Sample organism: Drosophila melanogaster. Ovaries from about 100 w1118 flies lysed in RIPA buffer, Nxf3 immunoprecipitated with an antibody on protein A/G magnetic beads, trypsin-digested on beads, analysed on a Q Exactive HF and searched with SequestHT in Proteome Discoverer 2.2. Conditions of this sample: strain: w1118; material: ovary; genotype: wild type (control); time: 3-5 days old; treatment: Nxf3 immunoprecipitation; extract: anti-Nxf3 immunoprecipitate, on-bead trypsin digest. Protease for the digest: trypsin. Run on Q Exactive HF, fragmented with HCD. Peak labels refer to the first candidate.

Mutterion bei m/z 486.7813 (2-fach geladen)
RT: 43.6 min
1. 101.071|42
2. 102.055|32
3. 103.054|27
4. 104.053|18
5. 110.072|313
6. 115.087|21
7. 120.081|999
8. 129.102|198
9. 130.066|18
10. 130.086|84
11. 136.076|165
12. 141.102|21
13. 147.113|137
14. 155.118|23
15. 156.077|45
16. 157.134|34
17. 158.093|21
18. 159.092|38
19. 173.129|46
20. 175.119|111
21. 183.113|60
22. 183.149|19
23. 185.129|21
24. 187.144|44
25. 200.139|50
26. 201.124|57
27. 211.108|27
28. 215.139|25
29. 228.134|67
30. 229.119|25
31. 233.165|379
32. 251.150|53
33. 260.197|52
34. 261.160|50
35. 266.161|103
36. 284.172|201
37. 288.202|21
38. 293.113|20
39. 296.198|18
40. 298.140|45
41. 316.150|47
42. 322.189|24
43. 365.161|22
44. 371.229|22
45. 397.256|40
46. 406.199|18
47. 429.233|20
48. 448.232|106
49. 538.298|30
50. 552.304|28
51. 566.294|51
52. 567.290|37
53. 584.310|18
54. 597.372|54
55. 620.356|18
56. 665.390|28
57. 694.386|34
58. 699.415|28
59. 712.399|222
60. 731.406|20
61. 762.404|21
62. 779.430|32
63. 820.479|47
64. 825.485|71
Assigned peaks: 147.113 (y(1)), 284.172 (y(2)), 397.256 (y(3)), 597.372 (y(5)), 712.399 (y(6)), 825.485 (y(7)), 261.160 (b(2)), 129.102 (y(1)-H2O), 130.086 (y(1)-NH3), 266.161 (y(2)-H2O), 694.386 (y(6)-H2O), 233.165 (a(2)), 173.129 (internal-SL-CO), 183.113 (internal-SL-H2O), 201.124 (internal-SL), 229.119 (internal-LD), 251.150 (internal-LH), 298.140 (internal-LDS-H2O), 316.150 (internal-LDS), 429.233 (internal-LDSL), 110.072 (immonium H), 120.081 (immonium F)
Candidate: FLDSLLHK (confidence 99%)
Modifications: none; Elemental formula: C46H73N11O12; Calculated monoisotopic mass: 971.5440 Da; Mass error: +4.1 ppm; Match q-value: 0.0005; Protein match: Exonuclease mut-7 homolog (Nbr, Q9VIF1); Location: 237-244; Species: Drosophila melanogaster; Order not shown by the fragments: S4-L5